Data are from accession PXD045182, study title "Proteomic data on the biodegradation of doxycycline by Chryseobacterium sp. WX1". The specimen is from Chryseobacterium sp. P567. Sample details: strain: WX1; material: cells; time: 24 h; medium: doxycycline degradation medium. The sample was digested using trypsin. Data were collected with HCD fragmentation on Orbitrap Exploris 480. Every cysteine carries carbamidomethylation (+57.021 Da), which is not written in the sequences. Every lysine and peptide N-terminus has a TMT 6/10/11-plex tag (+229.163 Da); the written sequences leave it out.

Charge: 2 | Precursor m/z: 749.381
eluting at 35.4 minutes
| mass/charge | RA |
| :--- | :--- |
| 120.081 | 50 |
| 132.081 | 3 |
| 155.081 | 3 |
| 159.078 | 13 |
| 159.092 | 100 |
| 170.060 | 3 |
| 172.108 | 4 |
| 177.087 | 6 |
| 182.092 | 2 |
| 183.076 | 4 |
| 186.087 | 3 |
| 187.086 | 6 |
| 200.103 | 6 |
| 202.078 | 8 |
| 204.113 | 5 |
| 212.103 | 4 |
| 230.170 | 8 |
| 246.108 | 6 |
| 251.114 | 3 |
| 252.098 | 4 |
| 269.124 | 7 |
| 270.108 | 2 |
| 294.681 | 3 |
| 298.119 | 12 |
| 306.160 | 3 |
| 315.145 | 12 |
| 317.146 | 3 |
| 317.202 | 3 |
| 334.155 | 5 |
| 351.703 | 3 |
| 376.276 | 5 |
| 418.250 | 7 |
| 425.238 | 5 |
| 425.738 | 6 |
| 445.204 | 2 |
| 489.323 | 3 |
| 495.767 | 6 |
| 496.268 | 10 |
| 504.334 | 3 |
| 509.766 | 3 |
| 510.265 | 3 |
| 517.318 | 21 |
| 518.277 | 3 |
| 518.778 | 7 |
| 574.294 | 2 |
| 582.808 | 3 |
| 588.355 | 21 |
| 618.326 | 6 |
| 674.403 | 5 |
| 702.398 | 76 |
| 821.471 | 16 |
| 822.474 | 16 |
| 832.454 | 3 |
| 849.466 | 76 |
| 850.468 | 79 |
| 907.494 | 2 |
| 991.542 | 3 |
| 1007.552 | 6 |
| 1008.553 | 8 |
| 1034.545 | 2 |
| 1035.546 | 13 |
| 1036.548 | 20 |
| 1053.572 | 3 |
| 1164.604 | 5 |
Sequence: STVANFWQASAS
Estimated confidence: secure, 99%
Competing matches: none
PTMs: only the fixed ones
Theoretical neutral mass: 1496.7462 Da
Backbone bonds with an ion: 8 of 11
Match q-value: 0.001
Precursor neutral mass: 1496.747 Da
Cleavage: one end was not made by the enzyme
Order not shown by the fragments: Q8-S10, A11-S12
Fragment matches: 177.09 y2, 317.20 b1, 418.25 b2, 517.32 b3, 588.36 b4, 702.40 b5, 849.47 b6, 1035.55 b7, 159.08 y2-H2O, 246.11 y3-H2O, 317.15 y4-H2O, 445.20 y5-H2O, 489.32 a3, 674.40 a5, 821.47 a6, 1007.55 a7, 172.11 int(QA-CO), 186.09 int(AN), 200.10 int(QA), 306.16 int(FW-CO), 315.15 int(WQ), 334.16 int(FW), 120.08 imm(F), 159.09 imm(W), 230.17 intact tag, 822.47 a6 M+1, 850.47 b6 M+1